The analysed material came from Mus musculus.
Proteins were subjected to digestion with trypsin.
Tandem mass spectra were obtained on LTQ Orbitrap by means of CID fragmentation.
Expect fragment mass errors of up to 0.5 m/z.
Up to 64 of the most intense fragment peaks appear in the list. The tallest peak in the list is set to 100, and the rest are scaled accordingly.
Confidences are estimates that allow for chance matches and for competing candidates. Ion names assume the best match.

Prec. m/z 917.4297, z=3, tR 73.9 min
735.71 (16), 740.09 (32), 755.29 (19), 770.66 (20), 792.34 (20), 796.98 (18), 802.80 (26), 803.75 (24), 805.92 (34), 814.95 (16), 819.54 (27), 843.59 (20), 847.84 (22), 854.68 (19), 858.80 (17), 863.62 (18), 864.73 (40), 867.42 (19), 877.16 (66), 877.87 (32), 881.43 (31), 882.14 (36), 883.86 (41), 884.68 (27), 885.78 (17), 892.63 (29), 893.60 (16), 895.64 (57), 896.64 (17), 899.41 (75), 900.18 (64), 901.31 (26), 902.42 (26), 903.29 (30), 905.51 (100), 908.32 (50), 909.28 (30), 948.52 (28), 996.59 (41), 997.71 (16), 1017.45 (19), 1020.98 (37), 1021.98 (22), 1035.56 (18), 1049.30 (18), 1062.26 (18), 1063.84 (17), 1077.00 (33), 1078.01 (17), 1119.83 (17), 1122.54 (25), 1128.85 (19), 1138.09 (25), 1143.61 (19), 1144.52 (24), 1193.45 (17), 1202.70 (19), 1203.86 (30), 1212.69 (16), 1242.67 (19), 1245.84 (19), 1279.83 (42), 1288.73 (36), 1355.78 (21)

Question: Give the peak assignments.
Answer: y7 (819.54) | y8 +E (948.52) | y9 +S (1035.56) | y10 +S (1122.54) | y14^2+ (755.29) | y16^2+ +FV (877.87) | y20^2+ (1077.00) | y23^2+ +QGS (1212.69) | b9 (996.59) | b10 +F (1143.61) | b11 +V (1242.67) | b12 +L (1355.78) | b15^2+ +DSA (814.95) | b16^2+ +S (858.80) | b21^2+ (1138.09) | b22^2+ +E (1202.70) | b24^2+ +TA (1288.73) | b24-H2O^2+ (1279.83) | b9 13C (997.71)

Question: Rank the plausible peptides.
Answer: YYQGSQGVIFVLDSASSEDDLETAR
Match probability: 99%
Competing matches: none close

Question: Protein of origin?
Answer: ADP-ribosylation factor-like protein 15 (Arl15, Q8BGR6), residues 96 to 120.

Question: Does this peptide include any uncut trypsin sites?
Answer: Zero.